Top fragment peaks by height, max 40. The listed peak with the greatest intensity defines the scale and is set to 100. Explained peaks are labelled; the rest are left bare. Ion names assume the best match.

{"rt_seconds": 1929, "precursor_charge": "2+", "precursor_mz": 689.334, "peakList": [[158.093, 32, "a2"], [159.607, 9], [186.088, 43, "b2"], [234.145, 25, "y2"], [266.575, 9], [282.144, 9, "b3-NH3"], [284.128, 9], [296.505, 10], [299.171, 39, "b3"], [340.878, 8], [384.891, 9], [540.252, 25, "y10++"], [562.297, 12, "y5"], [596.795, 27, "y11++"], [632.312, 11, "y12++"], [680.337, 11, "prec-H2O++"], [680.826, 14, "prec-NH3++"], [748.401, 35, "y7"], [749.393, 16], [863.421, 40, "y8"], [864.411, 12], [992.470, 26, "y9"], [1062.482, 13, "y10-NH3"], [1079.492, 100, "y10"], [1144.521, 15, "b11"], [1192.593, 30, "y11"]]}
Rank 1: NALSEDSVGRDSK (99%)
Monoisotopic mass: 1376.6532 Da
Matched intensity: 86%
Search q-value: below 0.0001
Protein match: C5a anaphylatoxin chemotactic receptor 1 (C5ar1, P30993)
Position in protein: 322-334
Organism: Mus musculus
Precursor neutral mass: 1376.653 Da
Order not shown by the fragments: S7-V8, G9-D11, S12-K13

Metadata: Sample origin: Mus musculus. The proteins were cleaved with trypsin. Instrument: Orbitrap Exploris 480, HCD.